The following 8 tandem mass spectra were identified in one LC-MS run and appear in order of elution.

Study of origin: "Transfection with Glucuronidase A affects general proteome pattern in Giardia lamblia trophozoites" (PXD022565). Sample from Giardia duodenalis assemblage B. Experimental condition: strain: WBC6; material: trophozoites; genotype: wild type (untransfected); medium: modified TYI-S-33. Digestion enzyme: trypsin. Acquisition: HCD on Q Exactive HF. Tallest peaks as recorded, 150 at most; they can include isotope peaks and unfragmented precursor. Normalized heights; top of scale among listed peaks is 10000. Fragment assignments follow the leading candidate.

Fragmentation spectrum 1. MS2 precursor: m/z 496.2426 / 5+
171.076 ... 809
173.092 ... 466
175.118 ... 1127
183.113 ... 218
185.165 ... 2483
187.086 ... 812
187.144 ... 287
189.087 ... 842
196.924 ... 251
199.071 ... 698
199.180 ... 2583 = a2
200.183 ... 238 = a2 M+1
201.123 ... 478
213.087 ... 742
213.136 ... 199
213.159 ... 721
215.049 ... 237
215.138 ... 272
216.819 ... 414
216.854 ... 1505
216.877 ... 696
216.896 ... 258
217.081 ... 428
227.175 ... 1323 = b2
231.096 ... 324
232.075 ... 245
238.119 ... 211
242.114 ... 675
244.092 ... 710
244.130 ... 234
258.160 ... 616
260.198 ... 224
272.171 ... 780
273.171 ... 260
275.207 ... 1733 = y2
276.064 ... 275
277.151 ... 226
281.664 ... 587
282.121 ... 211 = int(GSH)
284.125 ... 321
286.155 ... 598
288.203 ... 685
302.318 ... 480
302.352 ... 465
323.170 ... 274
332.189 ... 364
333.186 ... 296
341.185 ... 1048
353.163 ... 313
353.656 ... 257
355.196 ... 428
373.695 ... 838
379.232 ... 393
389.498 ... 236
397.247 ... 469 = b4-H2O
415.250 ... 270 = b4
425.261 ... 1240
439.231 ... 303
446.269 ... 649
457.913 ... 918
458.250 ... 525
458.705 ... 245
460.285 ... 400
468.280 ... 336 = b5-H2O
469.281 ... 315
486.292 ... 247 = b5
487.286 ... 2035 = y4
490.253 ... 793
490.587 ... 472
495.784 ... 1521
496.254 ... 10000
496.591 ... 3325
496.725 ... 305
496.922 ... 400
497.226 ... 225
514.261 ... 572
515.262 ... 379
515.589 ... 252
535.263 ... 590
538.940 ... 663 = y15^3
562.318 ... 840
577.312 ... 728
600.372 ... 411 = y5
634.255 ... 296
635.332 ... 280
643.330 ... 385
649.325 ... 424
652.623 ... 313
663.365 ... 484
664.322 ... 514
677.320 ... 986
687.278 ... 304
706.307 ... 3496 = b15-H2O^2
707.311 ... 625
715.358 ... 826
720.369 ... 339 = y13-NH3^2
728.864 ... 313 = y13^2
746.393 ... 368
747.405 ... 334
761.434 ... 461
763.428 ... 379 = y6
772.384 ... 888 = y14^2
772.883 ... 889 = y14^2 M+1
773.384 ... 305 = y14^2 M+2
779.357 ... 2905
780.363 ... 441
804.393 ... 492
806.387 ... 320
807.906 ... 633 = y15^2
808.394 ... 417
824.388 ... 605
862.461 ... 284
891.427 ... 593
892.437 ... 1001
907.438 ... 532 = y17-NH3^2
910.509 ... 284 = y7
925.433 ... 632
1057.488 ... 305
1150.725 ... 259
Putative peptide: IISTAC[+57.0215]DTASGSHGAHFYLPDKK isolated at M+1
Certainty: 99%
Cleavages seen: 11 of 22 | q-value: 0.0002 | Order taken from the database: S3-T4, C6-T8, G11-H16, P20-D21

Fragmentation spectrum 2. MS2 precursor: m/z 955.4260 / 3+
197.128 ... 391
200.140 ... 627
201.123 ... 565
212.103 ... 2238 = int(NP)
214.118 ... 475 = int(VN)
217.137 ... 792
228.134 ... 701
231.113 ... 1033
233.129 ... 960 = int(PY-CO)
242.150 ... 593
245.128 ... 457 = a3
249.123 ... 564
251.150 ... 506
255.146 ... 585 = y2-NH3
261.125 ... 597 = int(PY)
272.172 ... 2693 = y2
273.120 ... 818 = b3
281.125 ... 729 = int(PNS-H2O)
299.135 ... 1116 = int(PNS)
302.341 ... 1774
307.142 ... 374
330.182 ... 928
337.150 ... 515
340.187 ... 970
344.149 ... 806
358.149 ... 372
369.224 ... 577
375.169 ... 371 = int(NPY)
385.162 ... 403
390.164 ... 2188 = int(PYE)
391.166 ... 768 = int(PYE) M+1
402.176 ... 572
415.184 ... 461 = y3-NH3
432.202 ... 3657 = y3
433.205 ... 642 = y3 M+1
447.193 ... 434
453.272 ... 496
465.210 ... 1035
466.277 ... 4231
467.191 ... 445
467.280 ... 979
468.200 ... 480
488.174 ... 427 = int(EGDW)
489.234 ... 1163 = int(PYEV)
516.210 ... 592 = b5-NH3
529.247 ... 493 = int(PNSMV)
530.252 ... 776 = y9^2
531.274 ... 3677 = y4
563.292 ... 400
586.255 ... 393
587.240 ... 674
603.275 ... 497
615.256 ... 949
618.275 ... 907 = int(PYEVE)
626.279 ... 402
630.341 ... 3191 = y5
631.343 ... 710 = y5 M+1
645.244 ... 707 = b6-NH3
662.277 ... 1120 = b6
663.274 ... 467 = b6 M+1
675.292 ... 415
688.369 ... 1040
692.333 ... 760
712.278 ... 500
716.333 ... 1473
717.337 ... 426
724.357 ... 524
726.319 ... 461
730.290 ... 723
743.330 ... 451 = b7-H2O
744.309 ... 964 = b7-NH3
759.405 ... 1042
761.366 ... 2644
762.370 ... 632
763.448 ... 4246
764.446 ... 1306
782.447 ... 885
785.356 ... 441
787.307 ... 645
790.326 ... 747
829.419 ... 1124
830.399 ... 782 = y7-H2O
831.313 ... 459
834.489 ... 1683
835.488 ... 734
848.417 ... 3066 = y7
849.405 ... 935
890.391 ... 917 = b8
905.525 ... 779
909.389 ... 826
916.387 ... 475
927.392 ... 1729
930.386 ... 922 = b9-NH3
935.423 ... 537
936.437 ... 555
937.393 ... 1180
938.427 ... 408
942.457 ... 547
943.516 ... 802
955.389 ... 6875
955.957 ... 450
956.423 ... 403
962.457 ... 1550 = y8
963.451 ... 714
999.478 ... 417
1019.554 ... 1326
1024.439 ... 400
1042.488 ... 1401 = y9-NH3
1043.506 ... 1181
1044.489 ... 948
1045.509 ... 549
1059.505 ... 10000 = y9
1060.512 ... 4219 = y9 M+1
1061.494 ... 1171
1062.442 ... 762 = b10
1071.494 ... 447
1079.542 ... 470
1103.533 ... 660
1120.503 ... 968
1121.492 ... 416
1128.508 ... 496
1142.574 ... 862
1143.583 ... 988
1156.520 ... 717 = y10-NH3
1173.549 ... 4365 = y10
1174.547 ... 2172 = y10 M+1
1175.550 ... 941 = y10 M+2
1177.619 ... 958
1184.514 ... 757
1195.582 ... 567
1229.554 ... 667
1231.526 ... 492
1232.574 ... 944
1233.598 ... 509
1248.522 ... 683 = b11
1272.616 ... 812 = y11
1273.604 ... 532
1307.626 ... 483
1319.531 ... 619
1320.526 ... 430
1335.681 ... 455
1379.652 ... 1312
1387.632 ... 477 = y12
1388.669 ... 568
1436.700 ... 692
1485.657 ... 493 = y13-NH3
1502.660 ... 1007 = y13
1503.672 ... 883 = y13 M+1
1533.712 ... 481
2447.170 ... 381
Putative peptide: SANPYEVEGDWIDDVNPNSMVVC[+57.0215]PR isolated at M+1
Certainty: 99%
Cleavages seen: 16 of 24 | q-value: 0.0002 | Order taken from the database: S1-N3, P4-E6, V7-E8, G9-D10, S19-M20, P24-R25

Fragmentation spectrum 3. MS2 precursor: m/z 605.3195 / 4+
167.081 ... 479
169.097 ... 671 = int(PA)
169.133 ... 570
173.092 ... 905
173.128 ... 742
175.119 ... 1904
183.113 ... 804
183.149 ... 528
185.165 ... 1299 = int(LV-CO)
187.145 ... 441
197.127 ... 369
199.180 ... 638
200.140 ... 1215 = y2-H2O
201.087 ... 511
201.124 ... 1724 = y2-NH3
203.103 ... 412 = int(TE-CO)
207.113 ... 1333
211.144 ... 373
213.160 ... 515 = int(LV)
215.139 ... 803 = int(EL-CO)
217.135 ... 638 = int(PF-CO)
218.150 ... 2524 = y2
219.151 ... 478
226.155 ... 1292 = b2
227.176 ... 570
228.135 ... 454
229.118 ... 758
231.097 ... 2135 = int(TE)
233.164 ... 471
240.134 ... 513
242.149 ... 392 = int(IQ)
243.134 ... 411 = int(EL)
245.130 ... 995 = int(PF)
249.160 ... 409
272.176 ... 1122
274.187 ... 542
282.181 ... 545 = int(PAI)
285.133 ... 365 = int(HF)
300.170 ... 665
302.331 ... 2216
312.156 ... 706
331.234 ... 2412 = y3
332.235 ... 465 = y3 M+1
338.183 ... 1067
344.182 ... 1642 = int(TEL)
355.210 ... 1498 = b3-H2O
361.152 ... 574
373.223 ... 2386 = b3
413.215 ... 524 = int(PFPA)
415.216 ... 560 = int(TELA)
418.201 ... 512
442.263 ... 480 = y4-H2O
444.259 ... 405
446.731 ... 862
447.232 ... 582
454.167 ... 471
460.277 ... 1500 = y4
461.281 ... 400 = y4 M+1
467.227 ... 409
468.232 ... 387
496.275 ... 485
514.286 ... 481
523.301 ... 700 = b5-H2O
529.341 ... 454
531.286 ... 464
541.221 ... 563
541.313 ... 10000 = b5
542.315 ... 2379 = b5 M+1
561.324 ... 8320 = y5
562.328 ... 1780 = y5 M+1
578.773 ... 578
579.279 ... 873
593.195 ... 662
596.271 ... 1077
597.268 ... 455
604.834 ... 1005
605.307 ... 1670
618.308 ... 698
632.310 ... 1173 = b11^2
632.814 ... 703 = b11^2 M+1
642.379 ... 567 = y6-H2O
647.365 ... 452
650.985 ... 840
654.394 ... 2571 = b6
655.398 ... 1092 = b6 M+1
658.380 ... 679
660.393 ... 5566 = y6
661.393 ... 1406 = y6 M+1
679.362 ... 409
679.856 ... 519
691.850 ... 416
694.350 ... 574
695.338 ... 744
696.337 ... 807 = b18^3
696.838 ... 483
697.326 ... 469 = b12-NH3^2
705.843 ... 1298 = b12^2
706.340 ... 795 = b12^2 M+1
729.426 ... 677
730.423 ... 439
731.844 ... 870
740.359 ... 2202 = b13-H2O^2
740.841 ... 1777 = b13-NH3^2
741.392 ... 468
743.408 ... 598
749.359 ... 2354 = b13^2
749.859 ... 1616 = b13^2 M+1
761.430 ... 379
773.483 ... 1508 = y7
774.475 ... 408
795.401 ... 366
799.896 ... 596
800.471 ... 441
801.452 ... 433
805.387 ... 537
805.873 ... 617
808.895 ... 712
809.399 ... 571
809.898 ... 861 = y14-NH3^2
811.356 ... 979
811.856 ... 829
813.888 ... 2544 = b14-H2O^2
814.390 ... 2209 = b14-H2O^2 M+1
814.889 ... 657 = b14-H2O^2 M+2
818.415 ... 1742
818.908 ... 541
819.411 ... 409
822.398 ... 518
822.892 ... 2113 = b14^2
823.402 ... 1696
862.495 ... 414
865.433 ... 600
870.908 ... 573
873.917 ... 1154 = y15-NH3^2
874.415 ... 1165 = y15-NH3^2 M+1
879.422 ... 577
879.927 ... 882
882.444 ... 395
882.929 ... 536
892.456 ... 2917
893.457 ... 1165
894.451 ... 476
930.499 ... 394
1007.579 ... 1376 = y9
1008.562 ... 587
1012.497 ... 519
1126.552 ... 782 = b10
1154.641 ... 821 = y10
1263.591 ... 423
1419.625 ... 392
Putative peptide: KPFPAIQDDNHFSFLVTELAK isolated at M+1
Certainty: 99%
Cleavages seen: 14 of 20 | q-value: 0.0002 | Order taken from the database: K1-P2, P4-A5, Q7-N10, A20-K21

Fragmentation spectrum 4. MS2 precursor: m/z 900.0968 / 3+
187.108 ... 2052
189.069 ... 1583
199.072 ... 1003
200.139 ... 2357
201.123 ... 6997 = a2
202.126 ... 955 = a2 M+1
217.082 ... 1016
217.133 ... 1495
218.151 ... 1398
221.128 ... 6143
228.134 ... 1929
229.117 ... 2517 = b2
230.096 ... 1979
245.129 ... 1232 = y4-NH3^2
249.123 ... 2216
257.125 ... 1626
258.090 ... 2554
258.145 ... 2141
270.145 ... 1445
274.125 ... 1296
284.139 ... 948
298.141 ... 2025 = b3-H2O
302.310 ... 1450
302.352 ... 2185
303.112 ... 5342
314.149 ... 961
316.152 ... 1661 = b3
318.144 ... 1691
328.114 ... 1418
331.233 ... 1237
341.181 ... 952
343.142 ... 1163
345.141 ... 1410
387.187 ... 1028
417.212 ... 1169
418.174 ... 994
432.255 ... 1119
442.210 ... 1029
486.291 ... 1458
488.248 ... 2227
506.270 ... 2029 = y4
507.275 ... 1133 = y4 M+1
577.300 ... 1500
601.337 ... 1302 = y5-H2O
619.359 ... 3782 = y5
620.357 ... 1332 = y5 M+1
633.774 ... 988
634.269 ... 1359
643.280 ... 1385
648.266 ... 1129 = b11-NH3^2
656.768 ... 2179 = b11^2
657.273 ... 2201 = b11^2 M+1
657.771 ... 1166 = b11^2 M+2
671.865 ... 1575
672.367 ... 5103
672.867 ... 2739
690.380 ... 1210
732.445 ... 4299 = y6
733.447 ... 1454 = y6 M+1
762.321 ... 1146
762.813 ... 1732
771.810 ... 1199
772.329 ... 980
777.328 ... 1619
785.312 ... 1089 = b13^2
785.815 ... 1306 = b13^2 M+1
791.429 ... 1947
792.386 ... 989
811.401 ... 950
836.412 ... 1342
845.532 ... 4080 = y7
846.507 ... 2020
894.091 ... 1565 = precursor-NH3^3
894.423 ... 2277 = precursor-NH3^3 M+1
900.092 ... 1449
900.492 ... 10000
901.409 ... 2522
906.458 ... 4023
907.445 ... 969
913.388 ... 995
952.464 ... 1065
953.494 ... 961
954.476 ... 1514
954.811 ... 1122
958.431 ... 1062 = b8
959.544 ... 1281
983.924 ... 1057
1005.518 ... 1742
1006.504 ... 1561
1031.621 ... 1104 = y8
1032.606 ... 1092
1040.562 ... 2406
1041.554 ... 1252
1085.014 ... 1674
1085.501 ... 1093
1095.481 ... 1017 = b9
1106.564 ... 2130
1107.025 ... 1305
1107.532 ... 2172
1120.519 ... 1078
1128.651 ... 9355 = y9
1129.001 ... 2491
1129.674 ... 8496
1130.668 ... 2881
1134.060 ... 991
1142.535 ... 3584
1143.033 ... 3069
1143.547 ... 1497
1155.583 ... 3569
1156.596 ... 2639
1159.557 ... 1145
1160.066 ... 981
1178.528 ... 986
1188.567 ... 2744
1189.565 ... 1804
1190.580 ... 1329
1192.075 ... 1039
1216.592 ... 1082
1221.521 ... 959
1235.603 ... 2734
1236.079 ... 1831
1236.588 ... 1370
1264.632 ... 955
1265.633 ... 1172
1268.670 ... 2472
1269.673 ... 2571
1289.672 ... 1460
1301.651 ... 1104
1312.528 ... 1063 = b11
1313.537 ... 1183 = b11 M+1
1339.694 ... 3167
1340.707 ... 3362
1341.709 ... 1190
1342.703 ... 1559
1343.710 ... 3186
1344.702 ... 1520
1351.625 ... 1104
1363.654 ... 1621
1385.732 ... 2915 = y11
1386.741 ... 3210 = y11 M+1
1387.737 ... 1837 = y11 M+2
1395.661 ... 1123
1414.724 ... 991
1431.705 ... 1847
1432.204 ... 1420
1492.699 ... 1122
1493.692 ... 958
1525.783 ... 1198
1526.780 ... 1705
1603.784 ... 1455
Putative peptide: EVSVDHQYHGC[+57.0215]PC[+57.0215]PWLIISLMR isolated at M+1
Certainty: 90%
Cleavages seen: 11 of 21 | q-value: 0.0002 | From protein: Alpha adaptin (QR46_3163, A0A132NS38) | Order taken from the database: E1-V2, V4-Y8, G10-C11, P12-C13, S19-R22

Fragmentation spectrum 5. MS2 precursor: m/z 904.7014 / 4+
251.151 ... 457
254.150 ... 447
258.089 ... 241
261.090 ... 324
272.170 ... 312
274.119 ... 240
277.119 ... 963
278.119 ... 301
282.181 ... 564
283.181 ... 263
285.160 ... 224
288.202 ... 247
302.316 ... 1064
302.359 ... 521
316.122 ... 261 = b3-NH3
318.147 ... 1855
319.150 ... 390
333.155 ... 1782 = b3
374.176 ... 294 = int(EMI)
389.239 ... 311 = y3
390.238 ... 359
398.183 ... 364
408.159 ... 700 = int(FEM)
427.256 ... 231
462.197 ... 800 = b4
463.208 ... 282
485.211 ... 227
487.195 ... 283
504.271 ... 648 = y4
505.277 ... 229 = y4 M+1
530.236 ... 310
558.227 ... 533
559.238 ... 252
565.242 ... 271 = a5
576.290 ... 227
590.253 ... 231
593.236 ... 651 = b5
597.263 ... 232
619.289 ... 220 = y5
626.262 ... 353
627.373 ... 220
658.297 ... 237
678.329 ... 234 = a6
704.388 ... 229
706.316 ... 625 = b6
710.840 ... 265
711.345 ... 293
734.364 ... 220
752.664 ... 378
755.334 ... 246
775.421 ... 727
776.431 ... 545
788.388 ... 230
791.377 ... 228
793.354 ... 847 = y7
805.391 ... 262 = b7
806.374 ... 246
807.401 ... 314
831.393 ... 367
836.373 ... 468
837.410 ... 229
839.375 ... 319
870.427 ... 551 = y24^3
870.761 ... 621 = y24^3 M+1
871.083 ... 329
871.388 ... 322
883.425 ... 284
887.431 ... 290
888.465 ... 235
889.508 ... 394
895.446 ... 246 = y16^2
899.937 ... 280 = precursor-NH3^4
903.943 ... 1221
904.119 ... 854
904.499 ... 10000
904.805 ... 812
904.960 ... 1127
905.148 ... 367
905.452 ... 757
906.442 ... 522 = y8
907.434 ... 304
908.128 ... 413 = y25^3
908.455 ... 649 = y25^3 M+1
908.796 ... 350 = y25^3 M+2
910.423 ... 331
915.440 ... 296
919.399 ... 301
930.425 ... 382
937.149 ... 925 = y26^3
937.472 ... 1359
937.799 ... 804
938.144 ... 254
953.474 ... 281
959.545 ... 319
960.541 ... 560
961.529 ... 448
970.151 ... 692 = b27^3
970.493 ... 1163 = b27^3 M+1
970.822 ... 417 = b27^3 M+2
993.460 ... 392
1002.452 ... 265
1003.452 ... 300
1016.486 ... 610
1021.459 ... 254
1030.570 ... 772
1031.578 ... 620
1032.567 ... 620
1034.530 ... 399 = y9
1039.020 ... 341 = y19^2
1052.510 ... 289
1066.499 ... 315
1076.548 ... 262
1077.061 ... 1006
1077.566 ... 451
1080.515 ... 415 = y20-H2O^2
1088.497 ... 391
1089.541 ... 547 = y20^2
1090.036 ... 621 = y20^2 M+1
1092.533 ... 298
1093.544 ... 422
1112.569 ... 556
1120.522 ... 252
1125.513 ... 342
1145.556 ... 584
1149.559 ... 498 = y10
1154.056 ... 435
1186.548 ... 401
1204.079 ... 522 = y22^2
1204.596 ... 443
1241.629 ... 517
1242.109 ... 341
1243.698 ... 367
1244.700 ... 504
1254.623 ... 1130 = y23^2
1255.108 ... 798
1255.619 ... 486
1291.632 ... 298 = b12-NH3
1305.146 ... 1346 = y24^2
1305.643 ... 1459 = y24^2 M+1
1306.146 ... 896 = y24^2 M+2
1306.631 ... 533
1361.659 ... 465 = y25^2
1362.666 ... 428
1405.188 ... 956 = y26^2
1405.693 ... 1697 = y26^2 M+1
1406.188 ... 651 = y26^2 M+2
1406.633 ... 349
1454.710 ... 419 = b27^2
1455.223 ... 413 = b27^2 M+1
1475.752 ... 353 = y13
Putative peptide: NAFEMIVSITTTQTTADKEGNIVDKISSDDLEK isolated at M+2
Certainty: 98%
Cleavages seen: 21 of 32 | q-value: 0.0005 | Order taken from the database: N1-F3, T12-Q13, T15-D17, K18-G20, N21-V23, L31-K33

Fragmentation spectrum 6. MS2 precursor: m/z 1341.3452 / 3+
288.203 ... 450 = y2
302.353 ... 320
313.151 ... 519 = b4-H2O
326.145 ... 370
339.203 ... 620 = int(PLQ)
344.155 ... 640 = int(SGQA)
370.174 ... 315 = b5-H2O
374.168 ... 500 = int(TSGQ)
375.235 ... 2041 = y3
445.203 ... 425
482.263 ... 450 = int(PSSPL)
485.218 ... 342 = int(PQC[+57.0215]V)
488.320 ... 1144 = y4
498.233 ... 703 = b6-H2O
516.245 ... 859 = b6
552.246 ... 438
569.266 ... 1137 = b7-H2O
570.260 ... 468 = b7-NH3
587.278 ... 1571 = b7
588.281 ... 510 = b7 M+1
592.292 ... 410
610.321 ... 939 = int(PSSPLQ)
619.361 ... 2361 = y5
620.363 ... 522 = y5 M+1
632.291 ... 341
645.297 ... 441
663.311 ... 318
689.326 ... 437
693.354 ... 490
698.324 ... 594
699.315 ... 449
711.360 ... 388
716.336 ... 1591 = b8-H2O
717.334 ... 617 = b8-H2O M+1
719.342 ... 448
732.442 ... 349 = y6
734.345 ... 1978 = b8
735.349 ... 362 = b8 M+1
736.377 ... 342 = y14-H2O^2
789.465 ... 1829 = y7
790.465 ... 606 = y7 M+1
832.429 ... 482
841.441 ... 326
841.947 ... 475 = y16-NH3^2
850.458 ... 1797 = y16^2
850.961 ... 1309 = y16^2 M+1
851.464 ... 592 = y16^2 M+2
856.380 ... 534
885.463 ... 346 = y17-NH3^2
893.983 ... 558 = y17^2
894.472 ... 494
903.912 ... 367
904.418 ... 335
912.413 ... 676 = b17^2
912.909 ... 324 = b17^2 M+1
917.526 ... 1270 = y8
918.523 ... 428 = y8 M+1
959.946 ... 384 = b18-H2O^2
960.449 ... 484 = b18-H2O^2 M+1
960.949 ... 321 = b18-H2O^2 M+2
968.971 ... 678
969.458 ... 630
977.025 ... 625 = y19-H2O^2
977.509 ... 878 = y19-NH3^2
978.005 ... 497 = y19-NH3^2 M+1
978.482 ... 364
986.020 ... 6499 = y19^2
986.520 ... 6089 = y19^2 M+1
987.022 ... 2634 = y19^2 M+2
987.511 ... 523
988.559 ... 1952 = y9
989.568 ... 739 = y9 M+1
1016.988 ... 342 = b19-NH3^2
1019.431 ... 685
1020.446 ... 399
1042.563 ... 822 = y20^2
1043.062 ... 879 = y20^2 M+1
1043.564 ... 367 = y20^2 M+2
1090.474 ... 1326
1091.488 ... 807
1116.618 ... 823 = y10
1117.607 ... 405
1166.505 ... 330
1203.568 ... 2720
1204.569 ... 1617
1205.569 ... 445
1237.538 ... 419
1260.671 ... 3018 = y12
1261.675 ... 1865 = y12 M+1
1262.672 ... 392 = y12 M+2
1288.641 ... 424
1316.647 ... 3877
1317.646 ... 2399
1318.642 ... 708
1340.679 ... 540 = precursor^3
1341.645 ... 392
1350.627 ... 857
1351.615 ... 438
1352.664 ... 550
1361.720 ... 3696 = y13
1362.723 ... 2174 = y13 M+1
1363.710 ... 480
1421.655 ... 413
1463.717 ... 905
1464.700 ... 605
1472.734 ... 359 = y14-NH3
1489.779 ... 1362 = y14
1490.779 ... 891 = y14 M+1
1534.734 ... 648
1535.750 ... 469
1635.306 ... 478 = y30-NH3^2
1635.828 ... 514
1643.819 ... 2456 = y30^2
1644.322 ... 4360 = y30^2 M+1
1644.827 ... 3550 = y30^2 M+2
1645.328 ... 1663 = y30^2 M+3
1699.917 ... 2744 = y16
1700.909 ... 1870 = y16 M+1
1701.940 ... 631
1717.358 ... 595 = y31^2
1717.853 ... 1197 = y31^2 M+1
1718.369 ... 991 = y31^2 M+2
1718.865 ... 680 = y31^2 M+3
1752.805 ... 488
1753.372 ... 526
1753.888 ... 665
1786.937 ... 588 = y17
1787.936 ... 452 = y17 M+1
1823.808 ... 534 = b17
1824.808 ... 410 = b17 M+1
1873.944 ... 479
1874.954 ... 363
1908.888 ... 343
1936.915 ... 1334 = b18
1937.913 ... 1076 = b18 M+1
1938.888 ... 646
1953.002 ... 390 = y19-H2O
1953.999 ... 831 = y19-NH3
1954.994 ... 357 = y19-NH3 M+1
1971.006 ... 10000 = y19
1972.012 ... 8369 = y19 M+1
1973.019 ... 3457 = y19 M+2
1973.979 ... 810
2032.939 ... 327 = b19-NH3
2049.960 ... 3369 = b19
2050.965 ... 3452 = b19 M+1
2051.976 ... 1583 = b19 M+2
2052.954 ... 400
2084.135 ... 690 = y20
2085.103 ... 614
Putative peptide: AATSGQAFPQC[+57.0215]VFSHYALIPSSPLQTGSQAQGIMLSIR isolated at M+2
Certainty: 99%
Cleavages seen: 20 of 37 | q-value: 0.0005 | Order taken from the database: A1-Q6, P9-A17, P20-S21, P23-L24, G27-S28, I37-R38

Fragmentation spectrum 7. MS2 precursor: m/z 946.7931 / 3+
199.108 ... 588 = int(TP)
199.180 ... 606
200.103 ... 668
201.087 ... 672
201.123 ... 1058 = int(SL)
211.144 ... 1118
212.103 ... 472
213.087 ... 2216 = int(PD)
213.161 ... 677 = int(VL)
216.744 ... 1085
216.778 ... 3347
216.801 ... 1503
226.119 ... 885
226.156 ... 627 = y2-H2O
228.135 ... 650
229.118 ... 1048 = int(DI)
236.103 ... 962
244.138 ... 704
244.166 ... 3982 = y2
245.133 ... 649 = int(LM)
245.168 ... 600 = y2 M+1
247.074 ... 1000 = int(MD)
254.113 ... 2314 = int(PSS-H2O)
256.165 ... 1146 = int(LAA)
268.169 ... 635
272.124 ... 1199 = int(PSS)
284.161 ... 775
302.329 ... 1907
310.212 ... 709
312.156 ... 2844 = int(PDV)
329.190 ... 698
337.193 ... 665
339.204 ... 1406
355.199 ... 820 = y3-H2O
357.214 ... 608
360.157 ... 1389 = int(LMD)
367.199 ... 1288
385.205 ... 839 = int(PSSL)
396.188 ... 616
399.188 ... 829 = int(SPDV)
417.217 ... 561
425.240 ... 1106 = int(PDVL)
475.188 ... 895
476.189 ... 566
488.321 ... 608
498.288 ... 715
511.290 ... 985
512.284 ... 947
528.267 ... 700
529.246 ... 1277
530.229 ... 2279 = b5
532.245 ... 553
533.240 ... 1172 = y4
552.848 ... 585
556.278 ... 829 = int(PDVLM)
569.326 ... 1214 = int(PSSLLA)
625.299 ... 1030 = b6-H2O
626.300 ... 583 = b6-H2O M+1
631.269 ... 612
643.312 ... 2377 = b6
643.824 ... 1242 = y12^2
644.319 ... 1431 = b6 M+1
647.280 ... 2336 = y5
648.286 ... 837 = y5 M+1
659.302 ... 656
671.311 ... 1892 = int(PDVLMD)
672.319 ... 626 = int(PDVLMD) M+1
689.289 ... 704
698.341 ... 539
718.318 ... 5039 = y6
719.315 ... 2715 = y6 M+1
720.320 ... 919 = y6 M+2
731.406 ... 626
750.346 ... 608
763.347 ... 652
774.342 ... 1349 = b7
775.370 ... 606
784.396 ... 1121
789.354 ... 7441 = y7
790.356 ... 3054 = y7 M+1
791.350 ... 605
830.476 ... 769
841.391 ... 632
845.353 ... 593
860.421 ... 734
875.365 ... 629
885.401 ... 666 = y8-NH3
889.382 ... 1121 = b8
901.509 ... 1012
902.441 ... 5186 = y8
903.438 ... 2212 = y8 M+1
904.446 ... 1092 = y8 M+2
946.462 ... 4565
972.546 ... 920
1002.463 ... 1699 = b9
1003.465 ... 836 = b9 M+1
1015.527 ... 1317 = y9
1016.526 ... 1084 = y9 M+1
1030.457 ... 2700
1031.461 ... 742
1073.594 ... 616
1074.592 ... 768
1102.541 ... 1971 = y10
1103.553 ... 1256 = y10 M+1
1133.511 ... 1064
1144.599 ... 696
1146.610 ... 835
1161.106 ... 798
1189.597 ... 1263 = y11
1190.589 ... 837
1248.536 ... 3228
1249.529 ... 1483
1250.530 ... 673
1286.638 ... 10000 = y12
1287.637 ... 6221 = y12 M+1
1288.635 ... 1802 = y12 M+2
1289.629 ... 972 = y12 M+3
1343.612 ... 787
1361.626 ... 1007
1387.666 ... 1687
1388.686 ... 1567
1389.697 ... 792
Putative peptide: MSPDVLMDIM[+15.9949]DLATPSSLLAANC[+57.0215]EPK isolated at M+3
Certainty: 90%
Cleavages seen: 15 of 25 | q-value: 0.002 | Order taken from the database: M1-V5, M10-T14, C23-E24, P25-K26

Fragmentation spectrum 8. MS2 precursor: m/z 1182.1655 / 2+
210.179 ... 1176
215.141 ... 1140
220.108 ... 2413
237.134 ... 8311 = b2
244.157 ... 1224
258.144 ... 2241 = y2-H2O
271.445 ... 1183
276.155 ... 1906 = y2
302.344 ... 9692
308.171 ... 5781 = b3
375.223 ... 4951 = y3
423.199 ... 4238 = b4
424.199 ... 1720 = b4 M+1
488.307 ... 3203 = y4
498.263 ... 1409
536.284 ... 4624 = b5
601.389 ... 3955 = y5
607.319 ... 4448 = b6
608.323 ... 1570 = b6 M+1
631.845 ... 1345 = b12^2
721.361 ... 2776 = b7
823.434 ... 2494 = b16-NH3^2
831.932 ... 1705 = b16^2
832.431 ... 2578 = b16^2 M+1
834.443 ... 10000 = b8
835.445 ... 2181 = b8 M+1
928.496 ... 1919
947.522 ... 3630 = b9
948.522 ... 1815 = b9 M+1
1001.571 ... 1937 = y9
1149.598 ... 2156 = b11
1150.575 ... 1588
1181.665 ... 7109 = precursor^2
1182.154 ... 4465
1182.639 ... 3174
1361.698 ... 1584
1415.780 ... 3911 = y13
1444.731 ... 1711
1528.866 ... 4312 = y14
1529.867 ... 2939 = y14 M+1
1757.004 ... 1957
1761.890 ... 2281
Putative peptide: VHADLANLLSDIVTEAVLIVEK isolated at M+1
Certainty: 99%
Cleavages seen: 16 of 21 | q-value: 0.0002 | Order taken from the database: V1-H2, S10-D11, T14-A16, E21-K22